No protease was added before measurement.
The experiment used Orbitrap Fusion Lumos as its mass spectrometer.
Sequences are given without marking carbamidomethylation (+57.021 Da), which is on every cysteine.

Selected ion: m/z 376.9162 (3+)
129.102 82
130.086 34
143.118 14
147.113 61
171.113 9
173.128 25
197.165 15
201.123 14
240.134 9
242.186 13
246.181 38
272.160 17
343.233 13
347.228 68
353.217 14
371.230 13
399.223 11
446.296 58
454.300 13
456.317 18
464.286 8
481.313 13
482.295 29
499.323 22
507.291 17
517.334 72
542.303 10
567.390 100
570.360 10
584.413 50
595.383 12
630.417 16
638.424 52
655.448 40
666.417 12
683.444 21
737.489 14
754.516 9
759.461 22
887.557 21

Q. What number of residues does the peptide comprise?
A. Residue count: 10.

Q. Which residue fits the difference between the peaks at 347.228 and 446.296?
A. The observed gap, 99.068, agrees with the residue mass of valine (V), 99.068.

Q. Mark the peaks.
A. 129.102 is y1-H2O+, 130.086 is y1-NH3+, 143.118 is AV-CO internal, 147.113 is y1+, 171.113 is AV internal, 173.128 is VT-CO internal, 201.123 is VT internal, 242.186 is b2+, 246.181 is y2+, 272.160 is AVT internal, 347.228 is y3+, 371.230 is y7-H2O++, 446.296 is y4+, 481.313 is b4-H2O+, 482.295 is b4-NH3+, 499.323 is b4+, 517.334 is y5+, 595.383 is b5-NH3+, 630.417 is y6+, 655.448 is a6+, 666.417 is b6-NH3+, 683.444 is b6+, 759.461 is y7+, 887.557 is y8+

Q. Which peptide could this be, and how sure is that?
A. KIKEIAVTVK
Chance of being right: 99%
Alternative assignments: none close

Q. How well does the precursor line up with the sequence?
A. Computed m/z 376.9165, giving -0.9 ppm error.